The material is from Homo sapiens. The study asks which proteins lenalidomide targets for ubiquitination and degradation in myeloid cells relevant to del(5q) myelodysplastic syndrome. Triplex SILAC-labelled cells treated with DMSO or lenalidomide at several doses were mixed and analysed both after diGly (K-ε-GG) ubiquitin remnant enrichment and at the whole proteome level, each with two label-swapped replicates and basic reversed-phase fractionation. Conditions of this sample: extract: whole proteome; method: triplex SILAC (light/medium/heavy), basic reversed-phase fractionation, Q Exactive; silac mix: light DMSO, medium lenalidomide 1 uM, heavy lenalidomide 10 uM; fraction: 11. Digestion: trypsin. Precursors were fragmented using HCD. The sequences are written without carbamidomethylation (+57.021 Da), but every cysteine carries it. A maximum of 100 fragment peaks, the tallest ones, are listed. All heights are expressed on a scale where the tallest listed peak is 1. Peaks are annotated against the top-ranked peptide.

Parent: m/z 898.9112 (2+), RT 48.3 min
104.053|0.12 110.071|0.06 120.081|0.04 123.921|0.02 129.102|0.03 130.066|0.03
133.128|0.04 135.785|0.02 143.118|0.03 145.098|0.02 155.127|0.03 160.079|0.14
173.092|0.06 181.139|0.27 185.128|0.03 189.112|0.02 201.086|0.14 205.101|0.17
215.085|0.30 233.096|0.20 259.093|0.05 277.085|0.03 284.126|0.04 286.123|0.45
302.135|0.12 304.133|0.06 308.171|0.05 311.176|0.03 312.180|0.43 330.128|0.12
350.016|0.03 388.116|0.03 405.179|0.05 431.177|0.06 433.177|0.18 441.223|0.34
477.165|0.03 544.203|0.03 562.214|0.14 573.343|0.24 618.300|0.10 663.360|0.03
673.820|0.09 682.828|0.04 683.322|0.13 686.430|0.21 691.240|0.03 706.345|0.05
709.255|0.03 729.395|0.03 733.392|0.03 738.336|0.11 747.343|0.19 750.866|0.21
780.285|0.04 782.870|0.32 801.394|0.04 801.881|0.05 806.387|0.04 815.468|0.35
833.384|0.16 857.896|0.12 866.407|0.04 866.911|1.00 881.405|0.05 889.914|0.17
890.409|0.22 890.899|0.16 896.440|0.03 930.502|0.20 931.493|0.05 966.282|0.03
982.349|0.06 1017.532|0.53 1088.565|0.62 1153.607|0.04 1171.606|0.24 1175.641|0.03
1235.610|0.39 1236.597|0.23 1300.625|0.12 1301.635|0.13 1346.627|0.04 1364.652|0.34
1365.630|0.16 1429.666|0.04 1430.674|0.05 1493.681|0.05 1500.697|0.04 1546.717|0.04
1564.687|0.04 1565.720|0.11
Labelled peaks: 573.343 is y4, 686.430 is y5, 815.468 is y6, 930.502 is y7, 1017.532 is y8, 1088.565 is y9, 1235.610 is y10, 618.300 is y10(2+), 1364.652 is y11, 682.828 is y11(2+), 1493.681 is y12, 747.343 is y12(2+), 782.870 is y13(2+), 833.384 is y14(2+), 233.096 is b2, 304.133 is b3, 433.177 is b4, 562.214 is b5, 709.255 is b6, 780.285 is b7, 982.349 is b9, 1171.606 is y10-CH4SO, 1346.627 is y11-H2O, 673.820 is y11-H2O(2+), 738.336 is y12-H2O(2+), 1546.717 is y13-H2O, 750.866 is y13-CH4SO(2+), 801.394 is y14-CH4SO(2+), 215.085 is b2-H2O, 286.123 is b3-H2O, 544.203 is b5-H2O, 691.240 is b6-H2O, 205.101 is a2, 405.179 is a4, 866.911 is parent-CH4SO(2+), 889.914 is parent-H2O(2+), 890.409 is parent-NH3(2+), 145.098 is int TA-CO, 173.092 is int TA, 201.086 is int AE, 259.093 is int EE, 277.085 is int EM[+15.9949], 284.126 is int TAE-H2O, 302.135 is int TAE, 330.128 is int AEE, 431.177 is int TAEE, 477.165 is int AEEM[+15.9949], 104.053 is imm(M)
Assignment: MTAEEM[+15.9949]ASDELRELR
Assignment confidence: 0.99
Mods: oxidation on M6; Molecular formula: C71H121N21O29S2